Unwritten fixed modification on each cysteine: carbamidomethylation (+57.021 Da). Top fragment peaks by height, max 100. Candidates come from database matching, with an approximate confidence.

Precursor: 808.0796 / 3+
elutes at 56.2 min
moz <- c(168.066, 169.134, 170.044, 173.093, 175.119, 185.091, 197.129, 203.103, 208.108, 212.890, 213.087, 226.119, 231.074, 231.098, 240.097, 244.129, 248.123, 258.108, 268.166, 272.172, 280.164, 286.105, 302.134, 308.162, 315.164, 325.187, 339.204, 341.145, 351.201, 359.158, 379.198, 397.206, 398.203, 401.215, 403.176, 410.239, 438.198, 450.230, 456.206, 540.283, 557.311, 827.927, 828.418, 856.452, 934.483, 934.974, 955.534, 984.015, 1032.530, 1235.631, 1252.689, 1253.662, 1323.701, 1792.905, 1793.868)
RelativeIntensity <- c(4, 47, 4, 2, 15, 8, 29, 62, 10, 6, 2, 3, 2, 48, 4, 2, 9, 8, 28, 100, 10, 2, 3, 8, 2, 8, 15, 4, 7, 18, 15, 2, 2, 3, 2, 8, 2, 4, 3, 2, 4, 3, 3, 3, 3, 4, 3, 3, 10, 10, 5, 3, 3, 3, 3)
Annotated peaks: {"272.172": "y2", "203.103": "a2", "231.098": "b2", "169.134": "internal PV-CO", "197.129": "internal PV", "268.166": "internal PVA", "359.158": "b3", "339.204": "internal PVAA", "175.119": "y1", "379.198": "y6++", "1235.631": "y11-NH3", "1032.530": "y20++", "325.187": "internal QPV", "258.108": "internal EQ", "410.239": "internal PVAAA", "1252.689": "y11", "240.097": "internal EQ-H2O", "557.311": "y4", "341.145": "b3-H2O", "1323.701": "y12", "955.534": "y8", "226.119": "internal QP", "827.927": "y15++", "302.134": "internal TEA", "456.206": "b4", "984.015": "y19++", "856.452": "y7", "401.215": "y3", "934.483": "y18++", "213.087": "b2-H2O", "315.164": "internal AAAT", "540.283": "y4-NH3", "438.198": "b4-H2O", "173.093": "internal AT", "397.206": "internal PAEV", "244.129": "internal AAT"}
First choice: TEQPVAAATTEAPAEVVAEREPR
Confidence in the match: confident
Runners-up: n/a
PTMs: none
Calculated monoisotopic mass: 2421.2136 Da
Share of listed intensity explained: 83%
Cleavages seen: 14 of 22
Neutral mass: 2421.217 Da
Cleavage: one end was not made by the enzyme
Residues the ladder does not order: T1-E2, T9-E11, P13-E15, A18-E19

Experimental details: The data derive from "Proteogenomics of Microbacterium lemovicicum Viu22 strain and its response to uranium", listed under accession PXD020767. Organism of origin: Microbacterium sp. LEw-1055. Recorded for this sample: strain: Viu22. The proteins were cleaved with trypsin. For these measurements the instrument was Q Exactive HF.